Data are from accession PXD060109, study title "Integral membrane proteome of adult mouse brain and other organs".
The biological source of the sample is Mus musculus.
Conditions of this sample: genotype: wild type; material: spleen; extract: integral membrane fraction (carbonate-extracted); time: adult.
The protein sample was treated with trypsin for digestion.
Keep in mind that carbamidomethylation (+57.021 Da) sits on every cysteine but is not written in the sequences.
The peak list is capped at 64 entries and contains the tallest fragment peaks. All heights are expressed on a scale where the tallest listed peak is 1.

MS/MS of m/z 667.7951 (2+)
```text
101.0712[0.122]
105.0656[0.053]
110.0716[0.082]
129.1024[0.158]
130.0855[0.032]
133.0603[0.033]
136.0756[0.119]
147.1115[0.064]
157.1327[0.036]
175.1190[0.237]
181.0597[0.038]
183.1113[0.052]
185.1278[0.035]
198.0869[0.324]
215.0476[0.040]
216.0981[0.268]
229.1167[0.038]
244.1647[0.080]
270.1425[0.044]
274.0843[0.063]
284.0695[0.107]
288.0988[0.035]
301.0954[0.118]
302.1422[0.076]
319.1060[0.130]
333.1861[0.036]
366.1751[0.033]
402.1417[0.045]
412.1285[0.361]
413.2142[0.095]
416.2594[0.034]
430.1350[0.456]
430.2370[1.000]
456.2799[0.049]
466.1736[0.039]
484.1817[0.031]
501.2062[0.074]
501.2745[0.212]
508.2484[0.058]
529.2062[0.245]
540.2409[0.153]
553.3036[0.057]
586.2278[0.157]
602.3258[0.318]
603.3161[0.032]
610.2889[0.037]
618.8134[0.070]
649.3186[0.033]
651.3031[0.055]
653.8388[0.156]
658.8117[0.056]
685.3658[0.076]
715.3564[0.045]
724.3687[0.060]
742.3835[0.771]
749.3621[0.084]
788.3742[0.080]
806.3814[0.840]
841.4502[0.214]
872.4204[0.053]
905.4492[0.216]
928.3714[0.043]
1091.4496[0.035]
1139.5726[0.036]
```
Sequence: CASQ(-nh3)VGM(ox)TAPGTR
Confidence in the match: likely, 75%
Runners-up: something else (long shot, 25%)
Observed mass: 1333.576 Da
Fragment matches: 430.2370 -> y(4) | 806.3814 -> y(8) | 742.3835 -> y(8)-CH4SO | 430.1350 -> b(4) | 412.1285 -> b(4)-H2O | 602.3258 -> y(6) | 529.2062 -> b(5) | 175.1190 -> y(1) | 905.4492 -> y(9) | 841.4502 -> y(9)-CH4SO | 501.2745 -> y(5) | 586.2278 -> b(6) | 319.1060 -> b(3) | 301.0954 -> b(3)-H2O | 413.2142 -> y(4)-NH3 | 749.3621 -> y(7) | 788.3742 -> y(8)-H2O | 685.3658 -> y(7)-CH4SO | 402.1417 -> a(4) | 270.1425 -> internal TAP | 333.1861 -> y(3) | 366.1751 -> y(7)-H2O(2+)